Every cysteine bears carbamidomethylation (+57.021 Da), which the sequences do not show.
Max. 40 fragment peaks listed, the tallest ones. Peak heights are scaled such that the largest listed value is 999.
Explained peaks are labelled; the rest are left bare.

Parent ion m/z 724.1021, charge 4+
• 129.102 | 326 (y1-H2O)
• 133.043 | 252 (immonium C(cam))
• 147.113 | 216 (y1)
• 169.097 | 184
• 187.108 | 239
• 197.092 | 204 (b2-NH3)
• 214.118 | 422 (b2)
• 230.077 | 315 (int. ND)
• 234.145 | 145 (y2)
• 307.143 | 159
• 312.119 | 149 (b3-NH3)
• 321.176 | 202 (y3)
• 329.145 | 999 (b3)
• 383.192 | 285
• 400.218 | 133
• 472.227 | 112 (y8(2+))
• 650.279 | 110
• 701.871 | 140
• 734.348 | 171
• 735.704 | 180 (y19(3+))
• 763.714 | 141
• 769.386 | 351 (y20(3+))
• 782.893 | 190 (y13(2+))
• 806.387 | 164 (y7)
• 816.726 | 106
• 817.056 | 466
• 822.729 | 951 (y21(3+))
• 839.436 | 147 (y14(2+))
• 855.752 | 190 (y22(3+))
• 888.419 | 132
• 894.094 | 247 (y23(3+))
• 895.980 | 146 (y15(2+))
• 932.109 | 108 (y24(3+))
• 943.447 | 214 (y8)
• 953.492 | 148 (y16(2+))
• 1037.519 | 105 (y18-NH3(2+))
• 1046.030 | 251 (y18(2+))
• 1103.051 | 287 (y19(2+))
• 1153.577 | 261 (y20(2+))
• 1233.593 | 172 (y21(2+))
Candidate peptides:
1) VNDVCTNGQDLIKKNNHHEENISSK 99%
Modified residues: only the fixed ones
Chemical formula: C118H193N39O44S
Theoretical neutral mass: 2892.3784 Da
Share of listed intensity explained: 77%
Cleavages seen: 16 of 24
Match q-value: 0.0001
Organism: Homo sapiens
Neutral mass: 2892.379 Da

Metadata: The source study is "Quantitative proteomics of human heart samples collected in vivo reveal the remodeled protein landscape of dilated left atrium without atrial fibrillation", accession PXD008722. The sample originates from Homo sapiens. Conditions of this sample: material: right atrium biopsy; clinical group: mitral valve regurgitation; fraction: 2. The digesting enzyme was trypsin. The peptide ions were fragmented by HCD; the mass spectrometer was Q Exactive.